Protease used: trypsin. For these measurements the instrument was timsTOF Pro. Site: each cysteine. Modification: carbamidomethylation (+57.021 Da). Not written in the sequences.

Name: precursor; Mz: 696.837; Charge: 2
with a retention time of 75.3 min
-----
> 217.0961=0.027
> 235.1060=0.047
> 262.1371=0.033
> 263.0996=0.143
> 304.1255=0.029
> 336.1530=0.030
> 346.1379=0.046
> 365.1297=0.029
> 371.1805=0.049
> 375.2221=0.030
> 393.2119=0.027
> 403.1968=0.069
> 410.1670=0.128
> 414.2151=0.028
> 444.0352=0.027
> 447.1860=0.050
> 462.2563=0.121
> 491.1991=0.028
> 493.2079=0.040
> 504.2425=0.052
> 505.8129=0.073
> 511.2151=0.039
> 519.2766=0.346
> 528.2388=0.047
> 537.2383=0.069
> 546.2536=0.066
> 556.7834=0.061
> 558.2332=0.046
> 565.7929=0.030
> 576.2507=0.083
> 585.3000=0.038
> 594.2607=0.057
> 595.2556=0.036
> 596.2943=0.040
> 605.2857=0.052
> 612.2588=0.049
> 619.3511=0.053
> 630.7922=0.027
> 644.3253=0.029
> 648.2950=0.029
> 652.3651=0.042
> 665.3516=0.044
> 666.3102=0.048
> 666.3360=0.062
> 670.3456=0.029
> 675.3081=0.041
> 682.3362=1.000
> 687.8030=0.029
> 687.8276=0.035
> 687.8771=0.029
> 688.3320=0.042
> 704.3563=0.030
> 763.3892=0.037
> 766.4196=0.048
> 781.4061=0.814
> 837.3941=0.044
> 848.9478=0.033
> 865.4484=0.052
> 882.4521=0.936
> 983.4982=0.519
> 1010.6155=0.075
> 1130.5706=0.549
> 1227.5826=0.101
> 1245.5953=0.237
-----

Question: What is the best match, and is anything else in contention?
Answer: {"FDFTTVYGSLDK": "almost certain, 99%"}

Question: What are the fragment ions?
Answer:
262.1371	y(2)
375.2221	y(3)
462.2563	y(4)
519.2766	y(5)
682.3362	y(6)
781.4061	y(7)
882.4521	y(8)
983.4982	y(9)
1130.5706	y(10)
565.7929	y(10)(2+)
1245.5953	y(11)
263.0996	b(2)
410.1670	b(3)
511.2151	b(4)
612.2588	b(5)
763.3892	y(7)-H2O
556.7834	y(10)-H2O(2+)
1227.5826	y(11)-H2O
493.2079	b(4)-H2O
594.2607	b(5)-H2O
235.1060	a(2)
687.8276	precursor-H2O(2+)
688.3320	precursor-NH3(2+)

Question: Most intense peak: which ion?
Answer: m/z 682.3362 corresponds to y(6), i.e. the last 6 residues (YGSLDK), charge 1+.

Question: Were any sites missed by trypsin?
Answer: No.